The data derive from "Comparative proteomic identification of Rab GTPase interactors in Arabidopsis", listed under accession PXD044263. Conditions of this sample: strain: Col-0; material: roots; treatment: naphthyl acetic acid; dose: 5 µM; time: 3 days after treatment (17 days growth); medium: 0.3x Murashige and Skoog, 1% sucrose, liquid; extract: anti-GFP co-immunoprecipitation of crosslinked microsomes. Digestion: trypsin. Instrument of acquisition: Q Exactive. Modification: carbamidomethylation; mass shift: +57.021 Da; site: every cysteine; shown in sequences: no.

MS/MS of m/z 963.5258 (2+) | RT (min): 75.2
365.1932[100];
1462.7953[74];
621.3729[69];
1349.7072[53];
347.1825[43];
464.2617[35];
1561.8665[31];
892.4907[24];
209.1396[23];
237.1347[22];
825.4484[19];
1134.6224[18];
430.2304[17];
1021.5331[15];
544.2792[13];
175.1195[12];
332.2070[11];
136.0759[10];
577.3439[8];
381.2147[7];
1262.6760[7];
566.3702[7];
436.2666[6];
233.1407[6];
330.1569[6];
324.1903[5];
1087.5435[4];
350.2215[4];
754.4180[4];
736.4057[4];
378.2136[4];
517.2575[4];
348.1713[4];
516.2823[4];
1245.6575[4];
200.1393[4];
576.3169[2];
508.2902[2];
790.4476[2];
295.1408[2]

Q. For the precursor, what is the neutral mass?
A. The neutral mass is 1925.037 Da, from (m/z − 1.00728) × 2.

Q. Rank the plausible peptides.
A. NLHVLSQLEGVDLGIYR (99%)

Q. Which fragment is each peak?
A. 175.1195 is y1, 508.2902 is y4, 621.3729 is y5, 736.4057 is y6, 892.4907 is y8, 1021.5331 is y9, 1134.6224 is y10, 1262.6760 is y11, 1349.7072 is y12, 1462.7953 is y13, 1561.8665 is y14, 365.1932 is b3, 464.2617 is b4, 577.3439 is b5, 1245.6575 is y11-NH3, 347.1825 is b3-H2O, 348.1713 is b3-NH3, 200.1393 is a2, 436.2666 is a4, 209.1396 is int(HV-CO), 237.1347 is int(HV), 350.2215 is int(LHV), 136.0759 is imm Y

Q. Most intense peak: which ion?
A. m/z 365.1932, ion b3, the first 3 residues (NLH), charge 1+.

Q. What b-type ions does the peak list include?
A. b3, b4 and b5.

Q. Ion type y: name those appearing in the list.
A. y1, y4, y5, y6, y8, y9, y10, y11, y12, y13 and y14.